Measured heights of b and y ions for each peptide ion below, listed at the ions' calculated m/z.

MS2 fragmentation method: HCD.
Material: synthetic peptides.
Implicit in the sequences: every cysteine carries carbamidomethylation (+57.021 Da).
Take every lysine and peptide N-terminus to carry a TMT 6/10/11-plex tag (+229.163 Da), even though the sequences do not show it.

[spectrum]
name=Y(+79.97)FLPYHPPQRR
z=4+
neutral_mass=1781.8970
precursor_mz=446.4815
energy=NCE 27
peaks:
{175.119, 30} [y1]
{264.153, 30} [y6³⁺]
{278.669, 20} [y4²⁺]
{327.196, 190} [y5²⁺]
{350.858, 450} [y8³⁺]
{395.725, 190} [y6²⁺]
{473.200, 110} [b1]
{477.257, 160} [y7²⁺]
{525.783, 999} [y8²⁺]
{556.331, 10} [y4]
{620.268, 440} [b2]
{653.384, 40} [y5]
{733.352, 210} [b3]
{993.468, 20} [b5]

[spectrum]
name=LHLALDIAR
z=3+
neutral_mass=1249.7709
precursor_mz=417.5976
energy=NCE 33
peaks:
{175.119, 170} [y1]
{240.660, 260} [b2²⁺]
{246.156, 50} [y2]
{297.202, 160} [b3²⁺]
{332.721, 80} [b4²⁺]
{343.254, 380} [b1]
{359.240, 340} [y3]
{446.776, 40} [b6²⁺]
{474.267, 260} [y4]
{480.313, 999} [b2]
{587.351, 340} [y5]
{593.397, 60} [b3]
{658.388, 380} [y6]
{664.434, 40} [b4]
{771.472, 60} [y7]
{892.545, 10} [b6]

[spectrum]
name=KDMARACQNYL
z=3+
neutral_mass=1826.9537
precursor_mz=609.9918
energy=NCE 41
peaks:
{132.102, 150} [y1]
{294.218, 140} [b1²⁺]
{295.165, 110} [y2]
{351.731, 999} [b2²⁺]
{417.251, 190} [b3²⁺]
{452.770, 180} [b4²⁺]
{530.820, 140} [b5²⁺]
{566.339, 170} [b6²⁺]
{587.428, 50} [b1]
{646.354, 330} [b7²⁺]
{702.455, 190} [b2]
{710.384, 170} [b8²⁺]
{767.405, 480} [b9²⁺]
{1126.513, 110} [y9]

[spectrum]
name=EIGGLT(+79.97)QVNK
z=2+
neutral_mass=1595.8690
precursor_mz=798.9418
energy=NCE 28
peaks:
{359.213, 919} [b1]
{376.276, 490} [y1]
{472.297, 629} [b2]
{490.319, 699} [y2]
{529.318, 250} [b3]
{586.340, 190} [b4]
{589.387, 360} [y3]
{699.424, 420} [b5]
{717.446, 999} [y4]
{880.438, 70} [b6]
{898.460, 40} [y5]
{1107.565, 90} [b8]
{1125.587, 140} [y8]
{1221.608, 60} [b9]
{1238.671, 80} [y9]

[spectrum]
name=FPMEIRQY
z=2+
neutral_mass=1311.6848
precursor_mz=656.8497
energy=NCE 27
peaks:
{182.081, 20} [y1]
{310.140, 40} [y2]
{377.239, 639} [b1]
{466.241, 30} [y3]
{468.734, 20} [y7²⁺]
{502.283, 390} [b6²⁺]
{566.313, 210} [b7²⁺]
{579.325, 609} [y4]
{605.332, 70} [b3]
{708.367, 20} [y5]
{734.374, 729} [b4]
{839.408, 20} [y6]
{847.459, 130} [b5]
{936.461, 999} [y7]

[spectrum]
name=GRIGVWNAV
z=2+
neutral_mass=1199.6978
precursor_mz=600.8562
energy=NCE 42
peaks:
{118.086, 170} [y1]
{189.123, 216} [y2]
{287.192, 57} [b1]
{307.203, 148} [b4²⁺]
{356.737, 159} [b5²⁺]
{443.293, 91} [b2]
{449.777, 329} [b6²⁺]
{506.798, 999} [b7²⁺]
{542.317, 102} [b8²⁺]
{613.398, 125} [b4]
{712.467, 193} [b5]
{898.546, 136} [b6]
{1012.589, 91} [b7]

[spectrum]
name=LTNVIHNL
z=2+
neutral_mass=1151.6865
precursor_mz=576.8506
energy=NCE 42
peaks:
{132.102, 20} [y1]
{246.145, 50} [y2]
{343.254, 140} [b1]
{383.204, 130} [y3]
{444.302, 120} [b2]
{454.282, 40} [b6²⁺]
{511.303, 10} [b7²⁺]
{558.345, 999} [b3]
{657.413, 979} [b4]
{770.497, 360} [b5]